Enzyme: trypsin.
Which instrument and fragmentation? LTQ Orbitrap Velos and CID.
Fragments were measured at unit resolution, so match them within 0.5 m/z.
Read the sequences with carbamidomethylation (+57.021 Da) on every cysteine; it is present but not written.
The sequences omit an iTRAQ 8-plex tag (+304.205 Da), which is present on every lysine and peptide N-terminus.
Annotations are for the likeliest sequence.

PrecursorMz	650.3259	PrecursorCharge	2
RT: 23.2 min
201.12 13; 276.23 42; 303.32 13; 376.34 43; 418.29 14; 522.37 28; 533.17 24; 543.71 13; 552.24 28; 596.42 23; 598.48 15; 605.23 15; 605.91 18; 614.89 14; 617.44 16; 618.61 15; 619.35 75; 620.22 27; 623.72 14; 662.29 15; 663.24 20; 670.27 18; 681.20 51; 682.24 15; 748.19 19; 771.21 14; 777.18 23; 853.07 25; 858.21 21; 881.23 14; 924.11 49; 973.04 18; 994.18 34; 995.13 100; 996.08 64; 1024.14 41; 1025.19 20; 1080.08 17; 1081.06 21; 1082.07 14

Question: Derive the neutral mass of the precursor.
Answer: 1298.637 Da. Working: subtract the proton mass 1.00728 from the m/z, then multiply by 2.

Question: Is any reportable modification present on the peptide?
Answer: No modification to report.

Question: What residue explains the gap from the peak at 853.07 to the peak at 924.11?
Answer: The difference is 71.04, which corresponds to alanine (A), residue mass 71.04.

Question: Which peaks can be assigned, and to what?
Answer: y2 276.23; b1 376.34; y4 552.24; b4 619.35; b4 M+1 620.22; y5-18 663.24; y5 681.20; y5 M+1 682.24; b5 748.19; y7 853.07; y8 924.11; b7 1024.14; b7 M+1 1025.19

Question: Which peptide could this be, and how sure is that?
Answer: AAGDEFETR - 0.99

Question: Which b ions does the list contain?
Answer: b1, b4, b5 and b7.

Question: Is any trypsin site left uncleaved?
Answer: Count: 0.

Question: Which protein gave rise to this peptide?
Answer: Bcl2-like 2 (Bcl2l2, A0ABK0KYJ0, Rattus norvegicus), residues 74 to 82.

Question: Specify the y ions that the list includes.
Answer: y2, y4, y5, y7 and y8.